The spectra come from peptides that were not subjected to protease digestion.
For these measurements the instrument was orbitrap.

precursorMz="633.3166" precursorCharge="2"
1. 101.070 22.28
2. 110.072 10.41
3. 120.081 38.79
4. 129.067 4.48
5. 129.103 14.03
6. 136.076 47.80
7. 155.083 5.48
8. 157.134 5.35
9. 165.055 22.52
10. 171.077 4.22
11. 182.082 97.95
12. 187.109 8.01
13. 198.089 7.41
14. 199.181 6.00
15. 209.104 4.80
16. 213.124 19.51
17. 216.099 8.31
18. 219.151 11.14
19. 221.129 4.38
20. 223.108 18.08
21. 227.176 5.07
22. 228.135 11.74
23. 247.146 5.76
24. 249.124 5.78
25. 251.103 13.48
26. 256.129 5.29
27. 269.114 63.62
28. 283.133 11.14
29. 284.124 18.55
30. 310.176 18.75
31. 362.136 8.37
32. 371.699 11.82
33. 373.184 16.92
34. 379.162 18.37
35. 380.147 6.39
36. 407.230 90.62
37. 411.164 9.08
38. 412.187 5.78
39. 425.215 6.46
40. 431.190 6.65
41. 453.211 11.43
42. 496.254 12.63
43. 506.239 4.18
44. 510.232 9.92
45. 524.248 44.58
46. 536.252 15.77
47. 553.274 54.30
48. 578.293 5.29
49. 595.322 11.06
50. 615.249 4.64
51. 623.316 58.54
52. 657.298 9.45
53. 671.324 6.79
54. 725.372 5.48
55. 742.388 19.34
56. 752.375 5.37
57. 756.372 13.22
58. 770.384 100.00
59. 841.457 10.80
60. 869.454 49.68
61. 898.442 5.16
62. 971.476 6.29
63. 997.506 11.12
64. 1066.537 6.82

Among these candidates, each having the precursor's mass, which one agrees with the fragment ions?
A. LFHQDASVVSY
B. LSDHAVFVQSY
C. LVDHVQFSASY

It is B, LSDHAVFVQSY.

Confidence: 99%
Peak annotations: 101.070: immonium Q, 110.072: immonium H, 120.081: immonium F, 136.076: immonium Y, 182.082: y1, 198.089: internal-QS-18, 209.104: internal-HA, 216.099: internal-QS, 219.151: internal-VF-28, 228.135: internal-VQ, 247.146: internal-VF, 251.103: y2-18, 269.114: y2, 379.162: y3-18, 380.147: y3-17, 411.164: internal-SDHA, 425.215: a4, 453.211: b4, 496.254: a5, 506.239: b5-18, 524.248: b5, 595.322: a6, 623.316: b6, 742.388: a7, 752.375: b7-18, 770.384: b7, 841.457: a8, 869.454: b8, 997.506: b9, 1066.537: b10-18